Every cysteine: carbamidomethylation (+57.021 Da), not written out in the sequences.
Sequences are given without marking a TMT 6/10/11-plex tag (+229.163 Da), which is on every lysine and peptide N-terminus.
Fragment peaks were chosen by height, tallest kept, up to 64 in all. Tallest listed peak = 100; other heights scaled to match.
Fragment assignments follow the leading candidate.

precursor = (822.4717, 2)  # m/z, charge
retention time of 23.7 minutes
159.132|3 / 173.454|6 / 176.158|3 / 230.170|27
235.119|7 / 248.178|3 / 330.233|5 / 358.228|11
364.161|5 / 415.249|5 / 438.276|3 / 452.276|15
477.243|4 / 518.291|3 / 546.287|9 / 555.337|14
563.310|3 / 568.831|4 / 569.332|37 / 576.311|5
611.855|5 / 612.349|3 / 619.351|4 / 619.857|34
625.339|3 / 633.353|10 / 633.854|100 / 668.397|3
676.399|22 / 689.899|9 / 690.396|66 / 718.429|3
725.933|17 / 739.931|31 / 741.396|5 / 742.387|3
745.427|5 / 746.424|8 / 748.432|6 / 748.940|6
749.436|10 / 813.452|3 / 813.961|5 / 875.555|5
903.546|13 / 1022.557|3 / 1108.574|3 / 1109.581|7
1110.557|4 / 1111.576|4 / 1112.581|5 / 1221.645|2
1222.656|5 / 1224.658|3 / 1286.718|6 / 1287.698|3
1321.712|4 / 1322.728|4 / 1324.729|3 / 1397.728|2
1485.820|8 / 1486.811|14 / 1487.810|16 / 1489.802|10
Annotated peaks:
- y(6), 741.396
- y(9) +GMK, 1286.718
- b(1) +Q, 358.228
- b(2) +G, 415.249
- b(3) +M, 546.287
- b(4) +K, 903.546
- b(6)++ +PH, 569.332
- b(7)++ +E, 633.854
- b(8)++ +L, 690.396
- b(9)++ +V, 739.931
- b(7)-NH3++, 625.339
- a(1), 330.233
- a(3), 518.291
- a(4), 875.555
- parent-NH3++, 813.961
- PH internal, 235.119
- PHE internal, 364.161
- PHEL internal, 477.243
- PHELV internal, 576.311
- cleaved tag, 230.170
Call: QGMKPHELVF, very strong, 99%
Modifications: only the fixed ones
Chemical formula: C70[13C]8H124N16[15N]2O18S
Matched intensity: 53%

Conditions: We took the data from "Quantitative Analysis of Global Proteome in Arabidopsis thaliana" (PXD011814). The sample comes from Arabidopsis thaliana. Conditions of this sample: material: seedling. Cleavage enzyme: trypsin. The measurements used Q Exactive as the mass spectrometer and HCD for fragmentation.